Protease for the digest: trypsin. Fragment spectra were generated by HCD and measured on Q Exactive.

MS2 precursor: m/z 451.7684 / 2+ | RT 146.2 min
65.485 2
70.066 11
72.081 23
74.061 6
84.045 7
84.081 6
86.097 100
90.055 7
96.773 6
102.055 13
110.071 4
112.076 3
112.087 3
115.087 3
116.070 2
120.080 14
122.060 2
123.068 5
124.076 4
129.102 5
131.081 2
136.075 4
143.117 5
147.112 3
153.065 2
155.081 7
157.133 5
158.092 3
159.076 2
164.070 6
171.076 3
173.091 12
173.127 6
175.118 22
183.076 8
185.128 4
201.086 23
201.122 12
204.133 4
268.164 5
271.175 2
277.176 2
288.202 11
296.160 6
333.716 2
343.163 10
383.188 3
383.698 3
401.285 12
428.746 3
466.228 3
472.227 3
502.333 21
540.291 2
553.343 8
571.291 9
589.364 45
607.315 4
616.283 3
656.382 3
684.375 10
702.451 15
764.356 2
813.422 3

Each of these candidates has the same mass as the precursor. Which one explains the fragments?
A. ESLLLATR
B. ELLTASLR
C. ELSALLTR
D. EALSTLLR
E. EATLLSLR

The answer is D.

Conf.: 99%
Peak annotations: 86.097 = imm(L/I), 589.364 = y_5, 201.086 = b_2, 175.118 = y_1, 502.333 = y_4, 702.451 = y_6, 102.055 = a_1, 173.091 = a_2, 201.122 = internal LS, 401.285 = y_3, 288.202 = y_2, 183.076 = b_2-H2O, 84.045 = imm(E-H2O), 74.061 = imm(T), 296.160 = b_3-H2O, 173.127 = internal LS-CO, 157.133 = internal AL-CO, 185.128 = internal AL, 383.188 = b_4-H2O, 158.092 = y_1-NH3, 112.087 = imm(R-NH3), 271.175 = y_2-NH3